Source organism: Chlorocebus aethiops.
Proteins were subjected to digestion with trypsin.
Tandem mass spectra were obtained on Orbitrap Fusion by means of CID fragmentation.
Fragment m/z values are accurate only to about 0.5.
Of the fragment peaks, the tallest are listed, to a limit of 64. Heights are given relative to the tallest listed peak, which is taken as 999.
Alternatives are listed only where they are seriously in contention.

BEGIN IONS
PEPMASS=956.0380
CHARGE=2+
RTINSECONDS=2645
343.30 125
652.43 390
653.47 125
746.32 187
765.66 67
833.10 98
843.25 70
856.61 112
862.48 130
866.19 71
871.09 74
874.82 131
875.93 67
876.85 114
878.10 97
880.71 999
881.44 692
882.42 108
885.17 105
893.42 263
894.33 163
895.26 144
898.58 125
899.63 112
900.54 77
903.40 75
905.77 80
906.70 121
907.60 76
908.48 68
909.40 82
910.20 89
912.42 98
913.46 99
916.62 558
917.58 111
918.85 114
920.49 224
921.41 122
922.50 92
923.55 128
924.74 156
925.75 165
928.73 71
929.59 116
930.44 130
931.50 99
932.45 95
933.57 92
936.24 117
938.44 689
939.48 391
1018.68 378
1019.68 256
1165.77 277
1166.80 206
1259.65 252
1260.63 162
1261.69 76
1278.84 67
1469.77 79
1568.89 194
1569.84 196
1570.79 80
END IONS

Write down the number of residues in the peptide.
17 amino acid residues.

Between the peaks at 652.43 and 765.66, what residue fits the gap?
Between the peaks lies a gap of 113.23, matching leucine or isoleucine (L/I), for which the residue mass is 113.08.

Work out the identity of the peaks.
343.30  y_3+ +PVK
652.43  y_6+ +PIV
765.66  y_7+ +L
1018.68  y_10+ +GPV
1165.77  y_11+ +F
1278.84  y_12+ +I
833.10  y_15++ +QEE
906.70  y_16++ +M[Oxidation]
746.32  b_6+
893.42  b_7+ +F
1259.65  b_11+
1469.77  b_13+ +PI
1568.89  b_14+ +V
653.47  y_6+ iso1
894.33  b_7+ iso1
1019.68  y_10+ iso1
1166.80  y_11+ iso1
1260.63  b_11+ iso1
1569.84  b_14+ iso1

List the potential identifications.
1. VM[Oxidation]QEEIFGPVLPIVPVK (firm)